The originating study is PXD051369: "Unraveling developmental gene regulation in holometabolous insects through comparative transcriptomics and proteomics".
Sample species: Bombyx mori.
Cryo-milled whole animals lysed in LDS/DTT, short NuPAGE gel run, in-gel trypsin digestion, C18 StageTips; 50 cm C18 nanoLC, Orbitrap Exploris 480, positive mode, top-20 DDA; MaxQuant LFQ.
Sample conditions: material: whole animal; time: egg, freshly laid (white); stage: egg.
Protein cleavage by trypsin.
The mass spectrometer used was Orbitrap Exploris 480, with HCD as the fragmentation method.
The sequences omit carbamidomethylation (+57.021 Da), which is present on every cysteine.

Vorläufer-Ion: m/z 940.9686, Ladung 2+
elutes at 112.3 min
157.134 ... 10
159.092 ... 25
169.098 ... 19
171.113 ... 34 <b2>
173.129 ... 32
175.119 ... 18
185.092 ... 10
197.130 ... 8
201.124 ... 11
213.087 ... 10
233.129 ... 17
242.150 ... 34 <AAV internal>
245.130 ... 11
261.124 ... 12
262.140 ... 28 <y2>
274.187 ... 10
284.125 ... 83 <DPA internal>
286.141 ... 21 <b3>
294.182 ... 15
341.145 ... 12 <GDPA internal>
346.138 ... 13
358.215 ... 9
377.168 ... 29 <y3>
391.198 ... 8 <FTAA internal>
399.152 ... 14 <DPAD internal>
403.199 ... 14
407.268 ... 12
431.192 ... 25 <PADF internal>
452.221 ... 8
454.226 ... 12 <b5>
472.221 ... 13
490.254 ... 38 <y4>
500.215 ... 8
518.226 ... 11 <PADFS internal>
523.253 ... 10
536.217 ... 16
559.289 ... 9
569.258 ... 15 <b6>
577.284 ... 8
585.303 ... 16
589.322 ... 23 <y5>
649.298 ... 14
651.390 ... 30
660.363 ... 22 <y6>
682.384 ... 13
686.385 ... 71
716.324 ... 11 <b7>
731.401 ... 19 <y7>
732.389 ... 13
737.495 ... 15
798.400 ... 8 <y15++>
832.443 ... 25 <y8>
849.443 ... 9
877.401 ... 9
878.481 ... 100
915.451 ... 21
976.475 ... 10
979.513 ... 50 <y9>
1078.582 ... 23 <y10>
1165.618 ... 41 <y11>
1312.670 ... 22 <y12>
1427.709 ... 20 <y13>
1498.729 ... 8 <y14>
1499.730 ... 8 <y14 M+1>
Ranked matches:
1. IGDPADFSVFTAAVIDDK (0.99)
Mods: none
Elemental formula: C85H129N19O29
Bonds covered: 15 of 17
Protein match: Multifunctional fusion protein (101741966, A0A8R1WLM8)
Protein's organism: Bombyx mori
Measured neutral mass: 1879.923 Da
Residues whose order the peaks leave open: I1-G2, D17-K18